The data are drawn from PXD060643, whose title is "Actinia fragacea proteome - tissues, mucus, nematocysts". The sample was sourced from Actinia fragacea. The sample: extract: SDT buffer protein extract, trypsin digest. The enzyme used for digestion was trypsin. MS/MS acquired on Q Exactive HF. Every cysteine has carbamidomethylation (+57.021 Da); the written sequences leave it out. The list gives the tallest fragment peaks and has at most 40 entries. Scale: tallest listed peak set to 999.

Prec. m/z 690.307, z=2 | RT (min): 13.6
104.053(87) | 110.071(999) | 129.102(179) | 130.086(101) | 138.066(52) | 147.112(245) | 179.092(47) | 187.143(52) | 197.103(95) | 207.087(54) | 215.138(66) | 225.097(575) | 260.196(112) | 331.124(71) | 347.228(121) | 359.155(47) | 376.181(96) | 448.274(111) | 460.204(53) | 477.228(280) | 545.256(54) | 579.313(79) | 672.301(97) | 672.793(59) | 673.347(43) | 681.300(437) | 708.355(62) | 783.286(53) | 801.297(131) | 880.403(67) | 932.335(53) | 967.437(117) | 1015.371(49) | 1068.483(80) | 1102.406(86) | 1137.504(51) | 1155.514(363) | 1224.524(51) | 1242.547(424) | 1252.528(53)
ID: HSSTSGDEMTSLK - 99%
Mods: none
Chemical formula: C54H90N16O24S
Calculated mass: 1378.6035 Da
Share of listed intensity explained: 82%
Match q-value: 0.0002
From protein: Heat shock protein HSP 90-alpha-like (LOC116301725, A0A6P8IJR4)
Residues: 460-472
Precursor neutral mass: 1378.599 Da
Residues whose order the peaks leave open: G6-D7
Ion assignments: Imm-H = 110.071; b2 = 225.097; parent-H2O 2+ = 681.300; y12 = 1242.547; y11 = 1155.514; y1 = 147.112; y1-H2O = 129.102; b8 = 801.297; y3 = 347.228; y9 = 967.437; y2 = 260.196; y4 = 448.274; y1-NH3 = 130.086; a2 = 197.103; Imm-M = 104.053; b11-H2O = 1102.406; y10 = 1068.483; y5 = 579.313; y8 = 880.403; y6 = 708.355; b2-H2O = 207.087; b9 = 932.335; b8-H2O = 783.286; y12-H2O = 1224.524; y11-H2O = 1137.504; b10-H2O = 1015.371